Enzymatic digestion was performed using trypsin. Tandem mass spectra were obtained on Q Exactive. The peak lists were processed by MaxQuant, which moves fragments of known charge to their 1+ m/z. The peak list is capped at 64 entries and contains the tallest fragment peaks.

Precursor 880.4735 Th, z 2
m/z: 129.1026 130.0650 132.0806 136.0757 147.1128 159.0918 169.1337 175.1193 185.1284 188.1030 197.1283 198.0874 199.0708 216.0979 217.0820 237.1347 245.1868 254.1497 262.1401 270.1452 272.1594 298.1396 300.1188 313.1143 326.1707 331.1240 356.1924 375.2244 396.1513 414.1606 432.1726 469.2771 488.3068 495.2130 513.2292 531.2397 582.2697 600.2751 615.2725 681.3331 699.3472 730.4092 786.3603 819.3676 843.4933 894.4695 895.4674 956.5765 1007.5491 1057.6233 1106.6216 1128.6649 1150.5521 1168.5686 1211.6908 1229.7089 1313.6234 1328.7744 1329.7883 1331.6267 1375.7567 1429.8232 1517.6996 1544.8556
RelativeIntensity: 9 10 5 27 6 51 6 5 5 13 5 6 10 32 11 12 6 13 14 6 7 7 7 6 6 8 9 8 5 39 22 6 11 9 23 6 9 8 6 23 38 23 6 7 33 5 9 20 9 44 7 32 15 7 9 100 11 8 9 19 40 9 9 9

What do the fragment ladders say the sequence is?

The precursor at m/z 880.4735, charge 2+, has a neutral mass of 1758.932 Da.

Series: y; read from: C-terminus; start: water plus a proton (19.018):
y1 147.1128: +128.0950 = K
y2 262.1401: +115.0273 = D
y3 375.2244: +113.0843 = L/I
y4 488.3068: +113.0824 = L/I
y6 730.4092: +242.1024 = a gap that may be N + Q (this step gives no order)
y7 843.4933: +113.0841 = L/I
y8 956.5765: +113.0832 = L/I
y9 1057.6233: +101.0468 = T
y10 1128.6649: +71.0416 = A
y11 1229.7089: +101.0440 = T
y12 1328.7744: +99.0655 = V
y13 1429.8232: +101.0488 = T
y14 1544.8556: +115.0324 = D
Last y -> MH+ (whole peptide): 215.08 = a gap that may be N + T, or Q + S (this step gives no order)

b ladder from the N-terminus, baseline proton = 1.007:
b2 216.0979: +215.0906 = a gap that may be N + T, or Q + S (this step gives no order)
b3 331.1240: +115.0261 = D
b4 432.1726: +101.0486 = T
b5 531.2397: +99.0671 = V

What the steps support is [gap 215.0906]DTVTATLL[gap 242.1024]LLDK; they leave the rest open. L = Leu or Ile.

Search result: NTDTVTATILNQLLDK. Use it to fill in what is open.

- NT: calculated 215.091, observed 215.0906
- NQ: calculated 242.102, observed 242.1024
Its calculated mass is 1758.936 Da, and the precursor gives 1758.932.

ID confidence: 0.99
Assignments:
y1-18 129.1026
y1 147.1128
a2 188.1030
b2-18 198.0874
b2-17 199.0708
b2 216.0979
internal TD 217.0820
internal VTA-18 254.1497
y2 262.1401
internal VTA 272.1594
b3-18 313.1143
b3 331.1240
internal LNQ 356.1924
y3 375.2244
b4-18 414.1606
b4 432.1726
internal ILNQ 469.2771
y4 488.3068
b5-18 513.2292
b5 531.2397
y6 730.4092
b8-18 786.3603
y7 843.4933
y8 956.5765
y9 1057.6233
y10 1128.6649
y11-18 1211.6908
y11 1229.7089
y12 1328.7744
y12 isotope 1329.7883
y13 1429.8232
y14 1544.8556